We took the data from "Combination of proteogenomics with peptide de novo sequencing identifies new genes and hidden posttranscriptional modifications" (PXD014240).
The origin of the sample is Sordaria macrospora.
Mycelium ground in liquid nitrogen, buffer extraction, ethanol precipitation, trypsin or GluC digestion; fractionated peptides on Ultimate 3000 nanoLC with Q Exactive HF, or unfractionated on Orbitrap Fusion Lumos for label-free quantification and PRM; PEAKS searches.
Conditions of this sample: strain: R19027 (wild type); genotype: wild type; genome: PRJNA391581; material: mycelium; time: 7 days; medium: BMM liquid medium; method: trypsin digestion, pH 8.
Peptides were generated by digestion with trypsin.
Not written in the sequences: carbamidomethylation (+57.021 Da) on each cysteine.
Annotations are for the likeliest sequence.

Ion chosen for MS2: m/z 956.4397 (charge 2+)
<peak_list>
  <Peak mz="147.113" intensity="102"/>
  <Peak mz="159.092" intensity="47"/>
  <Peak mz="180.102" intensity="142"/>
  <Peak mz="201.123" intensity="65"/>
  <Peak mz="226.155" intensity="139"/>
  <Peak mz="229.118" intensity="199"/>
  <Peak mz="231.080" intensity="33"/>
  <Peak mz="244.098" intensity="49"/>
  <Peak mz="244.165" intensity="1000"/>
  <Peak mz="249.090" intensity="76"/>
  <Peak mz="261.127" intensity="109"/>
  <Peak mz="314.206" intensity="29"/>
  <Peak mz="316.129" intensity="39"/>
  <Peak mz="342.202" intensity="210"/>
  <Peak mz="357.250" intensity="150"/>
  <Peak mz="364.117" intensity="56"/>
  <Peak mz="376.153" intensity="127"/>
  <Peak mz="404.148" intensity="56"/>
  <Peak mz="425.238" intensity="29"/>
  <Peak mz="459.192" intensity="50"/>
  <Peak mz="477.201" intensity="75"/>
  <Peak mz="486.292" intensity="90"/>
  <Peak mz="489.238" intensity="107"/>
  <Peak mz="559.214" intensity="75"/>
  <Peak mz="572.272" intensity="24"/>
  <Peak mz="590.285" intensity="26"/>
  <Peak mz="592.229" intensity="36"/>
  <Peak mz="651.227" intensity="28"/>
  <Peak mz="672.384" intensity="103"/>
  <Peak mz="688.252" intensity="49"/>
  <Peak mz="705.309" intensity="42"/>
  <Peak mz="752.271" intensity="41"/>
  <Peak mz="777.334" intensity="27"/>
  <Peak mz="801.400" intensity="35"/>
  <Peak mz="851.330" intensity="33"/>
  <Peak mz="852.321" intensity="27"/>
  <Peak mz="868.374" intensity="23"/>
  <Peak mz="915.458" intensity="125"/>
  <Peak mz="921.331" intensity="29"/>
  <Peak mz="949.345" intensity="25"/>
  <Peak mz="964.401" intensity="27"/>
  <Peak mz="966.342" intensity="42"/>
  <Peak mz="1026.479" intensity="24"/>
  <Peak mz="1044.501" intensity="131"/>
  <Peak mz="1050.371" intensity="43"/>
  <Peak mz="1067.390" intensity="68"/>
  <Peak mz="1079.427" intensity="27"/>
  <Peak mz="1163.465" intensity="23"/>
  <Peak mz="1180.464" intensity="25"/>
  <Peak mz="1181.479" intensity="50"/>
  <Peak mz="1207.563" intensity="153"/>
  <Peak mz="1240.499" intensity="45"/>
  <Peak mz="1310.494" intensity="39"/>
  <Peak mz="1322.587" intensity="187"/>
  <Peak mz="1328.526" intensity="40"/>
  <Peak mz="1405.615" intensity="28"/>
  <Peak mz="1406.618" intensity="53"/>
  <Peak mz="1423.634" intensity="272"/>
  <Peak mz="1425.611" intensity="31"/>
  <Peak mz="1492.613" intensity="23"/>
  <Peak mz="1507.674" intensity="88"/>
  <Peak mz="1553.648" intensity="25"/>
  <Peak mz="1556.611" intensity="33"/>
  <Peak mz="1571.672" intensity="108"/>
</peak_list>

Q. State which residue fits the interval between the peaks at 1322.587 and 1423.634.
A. The step is 101.047; threonine (T) has residue mass 101.048 and matches it.

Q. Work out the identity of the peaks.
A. 147.113 -> y1, 244.165 -> y2, 357.250 -> y3, 486.292 -> y4, 915.458 -> y7, 1044.501 -> y8, 1207.563 -> y9, 1322.587 -> y10, 1423.634 -> y11, 229.118 -> b2, 342.202 -> b3, 489.238 -> b4, 590.285 -> b5, 705.309 -> b6, 868.374 -> b7, 1240.499 -> b10, 226.155 -> y2-H2O, 1026.479 -> y8-H2O, 1405.615 -> y11-H2O, 1406.618 -> y11-NH3, 1553.648 -> y12-NH3, 777.334 -> y12-NH3^2, 425.238 -> b4-CH4SO, 572.272 -> b5-H2O, 201.123 -> a2, 314.206 -> a3, 231.080 -> int M(ox)T-H2O, 249.090 -> int M(ox)T, 261.127 -> int IM(ox), 316.129 -> int EW, 364.117 -> int M(ox)TD, 376.153 -> int DIM(ox), 477.201 -> int DIM(ox)T, 559.214 -> int ENEW, 159.092 -> immonium W

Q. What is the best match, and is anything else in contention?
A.
1) IDIM(ox)TDYENEWEIPK 99%

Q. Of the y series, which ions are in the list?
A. y1, y2, y3, y4, y7, y8, y9, y10 and y11.